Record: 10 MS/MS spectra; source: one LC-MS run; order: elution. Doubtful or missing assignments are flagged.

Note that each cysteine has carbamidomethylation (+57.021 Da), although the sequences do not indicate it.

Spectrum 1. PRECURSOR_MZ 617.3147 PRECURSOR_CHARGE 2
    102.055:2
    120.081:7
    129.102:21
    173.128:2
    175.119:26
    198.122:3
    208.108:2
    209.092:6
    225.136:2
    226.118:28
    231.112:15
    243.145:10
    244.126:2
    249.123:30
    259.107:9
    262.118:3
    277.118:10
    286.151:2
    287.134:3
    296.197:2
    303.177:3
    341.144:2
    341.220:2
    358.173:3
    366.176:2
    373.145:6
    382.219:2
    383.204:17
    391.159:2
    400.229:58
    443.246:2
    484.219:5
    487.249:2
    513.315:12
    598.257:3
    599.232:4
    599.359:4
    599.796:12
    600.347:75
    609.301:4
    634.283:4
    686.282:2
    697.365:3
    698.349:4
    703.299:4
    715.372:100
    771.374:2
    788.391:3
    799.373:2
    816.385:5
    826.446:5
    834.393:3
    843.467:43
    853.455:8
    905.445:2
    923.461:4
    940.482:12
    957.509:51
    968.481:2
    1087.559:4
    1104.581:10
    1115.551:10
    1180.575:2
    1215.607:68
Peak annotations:
- y1+, 175.12
- y3-NH3+, 286.15
- y3+, 303.18
- b6-H2O+, 697.37
- b6-NH3+, 698.35
- b6+, 715.37
Proposed sequence: LYNQPVDTAGR
Assignment confidence: 45%

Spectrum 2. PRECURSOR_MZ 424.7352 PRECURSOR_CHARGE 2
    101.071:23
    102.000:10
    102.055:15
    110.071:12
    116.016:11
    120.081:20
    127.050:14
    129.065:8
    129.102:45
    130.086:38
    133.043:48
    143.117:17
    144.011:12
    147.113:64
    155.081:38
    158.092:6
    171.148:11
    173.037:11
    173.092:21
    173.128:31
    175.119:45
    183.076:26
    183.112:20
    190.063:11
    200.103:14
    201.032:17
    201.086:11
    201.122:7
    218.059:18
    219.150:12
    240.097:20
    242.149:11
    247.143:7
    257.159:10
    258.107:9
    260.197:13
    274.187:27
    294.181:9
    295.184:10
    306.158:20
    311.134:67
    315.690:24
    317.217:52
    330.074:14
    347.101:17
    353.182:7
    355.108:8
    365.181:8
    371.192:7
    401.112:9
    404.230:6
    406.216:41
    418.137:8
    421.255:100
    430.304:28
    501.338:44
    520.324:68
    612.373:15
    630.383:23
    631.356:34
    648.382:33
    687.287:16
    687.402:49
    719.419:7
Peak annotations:
- immonium Q, 101.07
- a1+, 102.06
- immonium F, 120.08
- y1-NH3+, 158.09
- a2+, 173.09
- y1+, 175.12
- b2-H2O+, 183.08
- b2+, 201.09
- y2-NH3+, 257.16
- y2+, 274.19
- b3-H2O+, 311.13
- y3-NH3+, 404.23
- y3+, 421.26
- y4+, 520.32
- y5-NH3+, 631.36
- y5+, 648.38
- y6+, 719.42
Proposed sequence: EAQVFVR
Assignment confidence: 99%

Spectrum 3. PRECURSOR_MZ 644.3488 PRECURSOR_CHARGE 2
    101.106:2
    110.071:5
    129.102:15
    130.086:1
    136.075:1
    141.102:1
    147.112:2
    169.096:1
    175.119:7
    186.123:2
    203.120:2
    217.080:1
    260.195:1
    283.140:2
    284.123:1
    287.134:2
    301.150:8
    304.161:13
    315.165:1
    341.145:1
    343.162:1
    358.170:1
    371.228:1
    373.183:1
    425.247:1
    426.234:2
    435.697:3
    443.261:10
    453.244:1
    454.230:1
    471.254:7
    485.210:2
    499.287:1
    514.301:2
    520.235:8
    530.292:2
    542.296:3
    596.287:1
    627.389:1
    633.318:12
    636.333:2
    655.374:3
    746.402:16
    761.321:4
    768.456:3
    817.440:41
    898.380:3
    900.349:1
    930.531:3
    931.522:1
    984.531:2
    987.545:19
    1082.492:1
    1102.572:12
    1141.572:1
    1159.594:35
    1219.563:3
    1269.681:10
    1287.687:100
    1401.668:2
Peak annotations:
- a1+, 101.11
- b2-NH3+, 169.10
- y1+, 175.12
- b2+, 186.12
- internal SE, 217.08
- b3-H2O+, 283.14
- b3-NH3+, 284.12
- y2-NH3+, 287.13
- b3+, 301.15
- y2+, 304.16
- b4-NH3+, 341.15
- internal GDGI, 343.16
- b4+, 358.17
- a5+, 443.26
- b5-H2O+, 453.24
- b5-NH3+, 454.23
- b5+, 471.25
- a6+, 514.30
- y4+, 520.24
- b6+, 542.30
- y5+, 633.32
- b7+, 655.37
- y6+, 746.40
- b8+, 768.46
- y7+, 817.44
- y8+, 930.53
- b10+, 984.53
- y9+, 987.55
- y10+, 1102.57
- y11-H2O+, 1141.57
- y11+, 1159.59
- prec+, 1287.69
Proposed sequence: KGDGIALLSEER
Assignment confidence: 99%
Probable second peptide in the scan: RTDLCDHALHISHDEL (3+, m/z 644.64): b3+ 373.18, b6+ 761.32, b7+ 898.38, b10+ 1219.56

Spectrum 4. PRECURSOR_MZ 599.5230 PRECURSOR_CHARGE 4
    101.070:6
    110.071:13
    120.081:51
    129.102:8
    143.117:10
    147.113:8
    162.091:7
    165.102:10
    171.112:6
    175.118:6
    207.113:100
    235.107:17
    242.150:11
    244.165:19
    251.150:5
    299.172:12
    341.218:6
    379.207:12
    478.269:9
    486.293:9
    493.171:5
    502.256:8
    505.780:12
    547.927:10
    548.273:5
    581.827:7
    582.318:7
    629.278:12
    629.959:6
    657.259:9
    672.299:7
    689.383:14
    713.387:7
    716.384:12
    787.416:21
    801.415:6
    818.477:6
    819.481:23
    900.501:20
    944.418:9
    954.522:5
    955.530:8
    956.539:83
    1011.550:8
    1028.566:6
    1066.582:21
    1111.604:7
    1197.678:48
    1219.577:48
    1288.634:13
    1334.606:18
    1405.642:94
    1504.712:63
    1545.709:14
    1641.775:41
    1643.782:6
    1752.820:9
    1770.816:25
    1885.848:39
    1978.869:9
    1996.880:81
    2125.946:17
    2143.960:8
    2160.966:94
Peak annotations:
- immonium Q, 101.07
- immonium H, 110.07
- immonium F, 120.08
- internal VA-CO, 143.12
- internal VA, 171.11
- y1+, 175.12
- a2+, 207.11
- b2+, 235.11
- y8++, 502.26
- y14+++, 547.93
- y16+++, 629.28
- y5+, 689.38
- y10+, 1219.58
- y11+, 1334.61
- y12+, 1405.64
- y13+, 1504.71
- y14+, 1641.78
- y15+, 1770.82
- y16+, 1885.85
- y17-NH3+, 1996.88
- y18+, 2160.97
Proposed sequence: SFFQDEHVADSENAENRPFR
Assignment confidence: 99%

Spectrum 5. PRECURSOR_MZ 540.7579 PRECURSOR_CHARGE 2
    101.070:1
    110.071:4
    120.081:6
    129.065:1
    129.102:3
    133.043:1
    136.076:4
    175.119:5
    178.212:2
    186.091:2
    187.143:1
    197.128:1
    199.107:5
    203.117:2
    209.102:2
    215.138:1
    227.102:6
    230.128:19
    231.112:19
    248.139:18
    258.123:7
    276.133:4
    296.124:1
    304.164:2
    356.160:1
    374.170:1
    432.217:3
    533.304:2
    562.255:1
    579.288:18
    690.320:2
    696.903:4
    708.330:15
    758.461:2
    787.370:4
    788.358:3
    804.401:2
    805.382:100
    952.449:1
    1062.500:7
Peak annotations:
- a1+, 101.07
- immonium F, 120.08
- y1+, 175.12
- internal PE-CO, 199.11
- internal PE, 227.10
- a2+, 248.14
- b2-H2O+, 258.12
- b2+, 276.13
- y2+, 304.16
- b3-NH3+, 356.16
- internal FPE, 374.17
- y3+, 432.22
- y4-NH3+, 562.26
- y4+, 579.29
- y5-H2O+, 690.32
- y5+, 708.33
- y6-H2O+, 787.37
- y6-NH3+, 788.36
- y6+, 805.38
- y7+, 952.45
Proposed sequence: QFPEFQER
Assignment confidence: 99%

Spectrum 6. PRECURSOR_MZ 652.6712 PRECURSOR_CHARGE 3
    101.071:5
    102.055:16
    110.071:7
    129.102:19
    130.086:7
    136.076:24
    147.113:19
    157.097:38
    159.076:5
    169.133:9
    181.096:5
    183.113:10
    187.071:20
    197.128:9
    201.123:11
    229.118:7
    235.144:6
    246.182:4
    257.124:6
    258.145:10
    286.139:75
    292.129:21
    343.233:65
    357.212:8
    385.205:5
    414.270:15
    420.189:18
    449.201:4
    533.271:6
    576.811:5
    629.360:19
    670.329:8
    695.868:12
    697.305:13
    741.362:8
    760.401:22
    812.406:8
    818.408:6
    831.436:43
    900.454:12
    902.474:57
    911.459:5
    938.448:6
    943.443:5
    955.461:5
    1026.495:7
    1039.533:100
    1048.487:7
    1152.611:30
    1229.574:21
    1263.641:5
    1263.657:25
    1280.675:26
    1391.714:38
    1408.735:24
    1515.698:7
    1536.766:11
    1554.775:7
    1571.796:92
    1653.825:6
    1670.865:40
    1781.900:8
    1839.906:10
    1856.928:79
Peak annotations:
- immonium Q, 101.07
- immonium E, 102.06
- immonium H, 110.07
- a2+, 129.10
- y1-NH3+, 130.09
- immonium Y, 136.08
- y1+, 147.11
- b2+, 157.10
- internal GE-CO, 159.08
- internal PV-CO, 169.13
- internal GE, 187.07
- internal PV, 197.13
- internal EV-CO, 201.12
- internal EV, 229.12
- y2+, 246.18
- internal QQ, 257.12
- a3+, 258.15
- b3+, 286.14
- internal YQ, 292.13
- y3+, 343.23
- a4+, 357.21
- b4+, 385.21
- y4+, 414.27
- internal YQQ, 420.19
- internal GEVY, 449.20
- internal YQQL, 533.27
- y11++, 576.81
- y6+, 629.36
- y13-H2O++, 695.87
- y7+, 760.40
- y8+, 831.44
- y16++, 900.45
- y9+, 902.47
- y10+, 1039.53
- y11+, 1152.61
- y12-NH3+, 1263.66
- y12+, 1280.68
- y13-NH3+, 1391.71
- y13+, 1408.74
- y14-NH3+, 1554.78
- y14+, 1571.80
- y15-NH3+, 1653.83
- y15+, 1670.87
- y16-H2O+, 1781.90
- y17-NH3+, 1839.91
- y17+, 1856.93
Proposed sequence: VGEVYQQLHAAMSQAPVK
Assignment confidence: 99%

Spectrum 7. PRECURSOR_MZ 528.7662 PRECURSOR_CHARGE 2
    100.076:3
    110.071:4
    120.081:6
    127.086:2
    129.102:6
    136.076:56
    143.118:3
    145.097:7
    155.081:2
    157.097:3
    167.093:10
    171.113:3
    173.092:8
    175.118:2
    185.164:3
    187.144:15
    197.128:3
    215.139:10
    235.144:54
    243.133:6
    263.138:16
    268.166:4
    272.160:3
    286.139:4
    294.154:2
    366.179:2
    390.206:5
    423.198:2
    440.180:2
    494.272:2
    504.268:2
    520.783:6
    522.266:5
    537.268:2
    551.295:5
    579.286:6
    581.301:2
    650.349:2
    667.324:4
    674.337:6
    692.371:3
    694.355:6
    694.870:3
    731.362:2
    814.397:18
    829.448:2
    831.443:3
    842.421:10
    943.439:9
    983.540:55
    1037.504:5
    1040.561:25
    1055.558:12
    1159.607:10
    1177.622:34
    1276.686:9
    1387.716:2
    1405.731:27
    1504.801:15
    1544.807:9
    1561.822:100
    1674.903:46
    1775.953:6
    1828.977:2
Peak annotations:
- immonium F, 120.08
- y1-H2O+, 129.10
- immonium Y, 136.08
- a2+, 215.14
- b2+, 243.13
- b3+, 390.21
- y4+, 504.27
- y5+, 667.32
- y6+, 814.40
- y7+, 943.44
Proposed sequence: IEFYELDK
Assignment confidence: 98%

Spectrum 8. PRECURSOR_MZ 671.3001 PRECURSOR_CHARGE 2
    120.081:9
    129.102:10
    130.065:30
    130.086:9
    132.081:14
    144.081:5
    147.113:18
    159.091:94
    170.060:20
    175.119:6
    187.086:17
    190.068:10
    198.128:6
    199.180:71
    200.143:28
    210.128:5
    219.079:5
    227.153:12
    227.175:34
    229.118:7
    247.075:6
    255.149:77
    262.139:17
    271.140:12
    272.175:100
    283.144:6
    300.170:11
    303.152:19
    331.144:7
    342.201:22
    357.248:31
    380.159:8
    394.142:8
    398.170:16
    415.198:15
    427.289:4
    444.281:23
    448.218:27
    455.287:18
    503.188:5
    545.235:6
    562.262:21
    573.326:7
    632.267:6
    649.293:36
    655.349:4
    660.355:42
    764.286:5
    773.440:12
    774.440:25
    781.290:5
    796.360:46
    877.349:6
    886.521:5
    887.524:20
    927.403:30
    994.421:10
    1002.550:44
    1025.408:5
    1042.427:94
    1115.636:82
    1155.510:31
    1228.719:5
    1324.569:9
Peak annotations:
- immonium F, 120.08
- y1-H2O+, 129.10
- y1-NH3+, 130.09
- y1+, 147.11
- immonium W, 159.09
- internal DM-CO, 219.08
- internal LD, 229.12
- internal DM, 247.08
- y2+, 262.14
- a2+, 272.18
- b2+, 300.17
- internal DMF, 394.14
- b3+, 415.20
- y3+, 448.22
- internal SNWD, 503.19
- y4-NH3+, 545.24
- y4+, 562.26
- y5-NH3+, 632.27
- y5+, 649.29
- y6+, 796.36
- b7-NH3+, 877.35
- y7+, 927.40
- y8-NH3+, 1025.41
- y8+, 1042.43
- y9+, 1155.51
Proposed sequence: WLDMFSNWDK
Assignment confidence: 99%

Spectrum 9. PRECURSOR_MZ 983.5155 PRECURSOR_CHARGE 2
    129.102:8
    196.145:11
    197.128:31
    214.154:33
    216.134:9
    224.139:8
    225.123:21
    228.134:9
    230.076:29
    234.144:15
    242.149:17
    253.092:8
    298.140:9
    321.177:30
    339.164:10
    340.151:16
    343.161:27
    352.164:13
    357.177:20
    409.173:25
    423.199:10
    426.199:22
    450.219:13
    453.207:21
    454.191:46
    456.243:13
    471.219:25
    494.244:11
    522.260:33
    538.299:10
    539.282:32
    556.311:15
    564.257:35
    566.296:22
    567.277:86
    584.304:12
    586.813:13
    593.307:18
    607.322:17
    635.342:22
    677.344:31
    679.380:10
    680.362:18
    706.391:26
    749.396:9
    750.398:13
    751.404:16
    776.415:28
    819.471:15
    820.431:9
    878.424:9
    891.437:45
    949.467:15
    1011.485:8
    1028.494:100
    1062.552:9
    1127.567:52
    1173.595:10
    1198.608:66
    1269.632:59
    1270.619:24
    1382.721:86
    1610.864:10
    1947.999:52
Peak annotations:
- y1-H2O+, 129.10
- a2+, 214.15
- y2-H2O+, 216.13
- b2-H2O+, 224.14
- b2-NH3+, 225.12
- internal NI, 228.13
- internal DN, 230.08
- y2+, 234.14
- b2+, 242.15
- internal HD, 253.09
- y3+, 321.18
- b3-H2O+, 339.16
- b3-NH3+, 340.15
- internal LDN, 343.16
- internal VHD, 352.16
- b3+, 357.18
- internal AVHD, 423.20
- y4+, 450.22
- b4-H2O+, 453.21
- b4-NH3+, 454.19
- internal LDNI, 456.24
- b4+, 471.22
- b10++, 538.30
- a5+, 556.31
- y5+, 564.26
- b5-H2O+, 566.30
- b5-NH3+, 567.28
- b5+, 584.30
- y6+, 677.34
- b6-H2O+, 679.38
- b6-NH3+, 680.36
- b14-NH3++, 750.40
- b7-NH3+, 751.40
- y7+, 776.42
- y8+, 891.44
- y9+, 1028.49
- y10+, 1127.57
- b11-NH3+, 1173.60
- y11+, 1198.61
- y12+, 1269.63
- y13+, 1382.72
Proposed sequence: QLDNILAAVHDVLNESSK
Assignment confidence: 99%

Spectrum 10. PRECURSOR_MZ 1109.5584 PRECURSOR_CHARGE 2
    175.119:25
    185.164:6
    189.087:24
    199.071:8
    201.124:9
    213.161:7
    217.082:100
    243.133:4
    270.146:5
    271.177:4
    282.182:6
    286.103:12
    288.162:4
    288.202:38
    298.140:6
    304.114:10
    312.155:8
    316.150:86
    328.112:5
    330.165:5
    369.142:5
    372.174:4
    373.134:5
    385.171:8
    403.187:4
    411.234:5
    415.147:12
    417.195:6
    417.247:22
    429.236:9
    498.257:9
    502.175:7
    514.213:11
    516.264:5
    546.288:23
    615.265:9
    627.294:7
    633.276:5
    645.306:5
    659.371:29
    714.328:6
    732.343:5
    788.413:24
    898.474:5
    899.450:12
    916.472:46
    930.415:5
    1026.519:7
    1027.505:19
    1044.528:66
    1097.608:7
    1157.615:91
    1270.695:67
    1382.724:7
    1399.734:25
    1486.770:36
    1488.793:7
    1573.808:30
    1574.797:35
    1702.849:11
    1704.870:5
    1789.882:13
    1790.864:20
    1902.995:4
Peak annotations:
- y1+, 175.12
- internal VL-CO, 185.16
- a2+, 189.09
- b2-H2O+, 199.07
- internal LS, 201.12
- internal VL, 213.16
- b2+, 217.08
- internal EL, 243.13
- y2-NH3+, 271.18
- internal SES-H2O, 286.10
- y2+, 288.20
- b3-H2O+, 298.14
- internal SES, 304.11
- internal LSE-H2O, 312.16
- b3+, 316.15
- internal LSE, 330.17
- internal ELE, 372.17
- internal LSES, 417.20
- y3+, 417.25
- b4+, 429.24
- b5-H2O+, 498.26
- b5+, 516.26
- y4+, 546.29
- b6-H2O+, 627.29
- b6+, 645.31
- y5+, 659.37
- b7-H2O+, 714.33
- b7+, 732.34
- y6+, 788.41
- y7-H2O+, 898.47
- y7-NH3+, 899.45
- y7+, 916.47
- b9-H2O+, 930.42
- y8-H2O+, 1026.52
- y8-NH3+, 1027.51
- y8+, 1044.53
- y9+, 1157.62
- y10+, 1270.70
- y11-NH3+, 1382.72
- y11+, 1399.73
- y12+, 1486.77
- y13+, 1573.81
- y14+, 1702.85
- y15+, 1789.88
Proposed sequence: SEVLSESSELLQQELEELR
Assignment confidence: 99%

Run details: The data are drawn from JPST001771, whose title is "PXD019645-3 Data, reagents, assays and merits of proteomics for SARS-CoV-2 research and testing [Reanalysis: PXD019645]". Experimental condition: material: cells. Protease: trypsin. Instrument | Orbitrap Fusion Lumos.